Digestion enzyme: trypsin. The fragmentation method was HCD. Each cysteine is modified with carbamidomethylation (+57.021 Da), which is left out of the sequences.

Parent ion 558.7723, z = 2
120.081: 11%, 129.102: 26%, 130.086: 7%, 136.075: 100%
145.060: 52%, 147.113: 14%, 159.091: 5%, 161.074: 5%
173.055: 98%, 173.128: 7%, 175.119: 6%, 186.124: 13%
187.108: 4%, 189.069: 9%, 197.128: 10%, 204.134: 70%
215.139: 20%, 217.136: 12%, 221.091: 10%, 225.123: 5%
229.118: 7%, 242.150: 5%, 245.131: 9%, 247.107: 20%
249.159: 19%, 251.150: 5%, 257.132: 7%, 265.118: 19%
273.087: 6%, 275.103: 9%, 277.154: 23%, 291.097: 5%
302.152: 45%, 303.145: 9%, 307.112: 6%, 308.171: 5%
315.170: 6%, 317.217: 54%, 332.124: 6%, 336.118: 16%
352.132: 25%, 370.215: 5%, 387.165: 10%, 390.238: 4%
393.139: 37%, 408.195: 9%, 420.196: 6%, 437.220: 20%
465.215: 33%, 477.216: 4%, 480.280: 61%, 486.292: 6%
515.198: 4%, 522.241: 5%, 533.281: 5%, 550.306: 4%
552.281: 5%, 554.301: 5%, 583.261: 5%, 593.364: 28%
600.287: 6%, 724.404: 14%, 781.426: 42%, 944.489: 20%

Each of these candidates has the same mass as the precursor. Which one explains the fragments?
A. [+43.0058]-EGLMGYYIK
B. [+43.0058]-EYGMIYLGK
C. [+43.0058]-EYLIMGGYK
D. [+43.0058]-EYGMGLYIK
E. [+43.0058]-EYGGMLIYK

Candidate B.

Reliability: very strong
Labelled peaks: [(129.102, "y1-H2O"), (130.086, "y1-NH3"), (136.075, "imm Y"), (145.060, "a1"), (147.113, "y1"), (161.074, "internal GM-CO"), (173.055, "b1"), (186.124, "y2-H2O"), (187.108, "y2-NH3"), (189.069, "internal GM"), (204.134, "y2"), (217.136, "internal MI-CO"), (221.091, "internal YG"), (245.131, "internal MI"), (249.159, "internal IY-CO"), (277.154, "internal IY"), (302.152, "internal GMI"), (317.217, "y3"), (336.118, "b2"), (352.132, "internal YGM"), (390.238, "internal IYL"), (393.139, "b3"), (408.195, "internal MIY"), (465.215, "internal YGMI"), (480.280, "y4"), (593.364, "y5"), (724.404, "y6"), (781.426, "y7"), (944.489, "y8")]